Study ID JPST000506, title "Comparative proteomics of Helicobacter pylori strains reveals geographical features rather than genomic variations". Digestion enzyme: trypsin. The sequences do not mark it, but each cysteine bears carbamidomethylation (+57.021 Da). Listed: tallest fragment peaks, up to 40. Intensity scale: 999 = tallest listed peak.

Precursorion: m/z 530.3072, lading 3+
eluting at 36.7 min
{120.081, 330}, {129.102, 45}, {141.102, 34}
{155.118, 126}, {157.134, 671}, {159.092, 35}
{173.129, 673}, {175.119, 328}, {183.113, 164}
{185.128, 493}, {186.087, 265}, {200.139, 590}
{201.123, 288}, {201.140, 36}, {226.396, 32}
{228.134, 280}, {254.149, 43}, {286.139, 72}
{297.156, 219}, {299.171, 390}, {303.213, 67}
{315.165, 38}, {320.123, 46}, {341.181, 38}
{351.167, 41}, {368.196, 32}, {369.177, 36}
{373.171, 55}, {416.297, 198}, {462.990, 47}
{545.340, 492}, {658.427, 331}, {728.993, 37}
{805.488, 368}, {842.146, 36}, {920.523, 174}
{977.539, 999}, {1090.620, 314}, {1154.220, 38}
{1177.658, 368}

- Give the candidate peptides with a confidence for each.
  LANLSLGDFIEIKR
How sure: 99%

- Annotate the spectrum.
  977.54: y8, 173.13: internal LS-28, 157.13: a2, 200.14: y3-17^2, 185.13: b2, 545.34: y4, 299.17: b3, 805.49: y6, 1177.66: y10, 658.43: y5, 120.08: imm. F, 175.12: y1, 1090.62: y9, 201.12: internal LS, 228.13: internal NL, 186.09: internal AN, 297.16: internal NLS-18, 416.30: y3, 920.52: y7, 183.11: internal LS-18, 286.14: internal LGD, 303.21: y2, 373.17: internal SLGD, 320.12: internal GDF, 315.17: internal NLS

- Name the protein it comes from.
  Uncharacterized protein HP_1531 (HP_1531, P64665, Helicobacter pylori), residues 25 to 38.